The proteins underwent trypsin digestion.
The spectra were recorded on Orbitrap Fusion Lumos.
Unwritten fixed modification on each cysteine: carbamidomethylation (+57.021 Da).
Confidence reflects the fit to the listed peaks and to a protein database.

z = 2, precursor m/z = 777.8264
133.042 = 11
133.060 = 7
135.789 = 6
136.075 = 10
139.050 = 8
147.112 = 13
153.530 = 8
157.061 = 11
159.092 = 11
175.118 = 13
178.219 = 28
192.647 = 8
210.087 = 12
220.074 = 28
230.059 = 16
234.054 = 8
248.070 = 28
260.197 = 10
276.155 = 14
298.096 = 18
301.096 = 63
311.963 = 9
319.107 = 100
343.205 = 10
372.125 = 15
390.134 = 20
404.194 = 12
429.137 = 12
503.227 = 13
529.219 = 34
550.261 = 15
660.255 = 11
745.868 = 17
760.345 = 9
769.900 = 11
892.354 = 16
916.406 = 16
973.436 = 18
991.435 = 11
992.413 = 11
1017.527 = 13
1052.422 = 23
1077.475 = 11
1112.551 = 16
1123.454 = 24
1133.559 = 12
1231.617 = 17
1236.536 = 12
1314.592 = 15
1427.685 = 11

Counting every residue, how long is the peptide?
Residues: 13.

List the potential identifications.
CSALATQYMHCVN
Certainty: 0.99

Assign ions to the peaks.
133.042 [a1+], 133.060 [y1+], 136.075 [immonium Y], 220.074 [a2+], 230.059 [b2-H2O+], 248.070 [b2+], 298.096 [internal-HC], 301.096 [b3-H2O+], 319.107 [b3+], 429.137 [internal-MHC], 503.227 [b5+], 529.219 [y4+], 660.255 [y5+], 1052.422 [y8+], 1123.454 [y9+], 1236.536 [y10+]

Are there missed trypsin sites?
None present.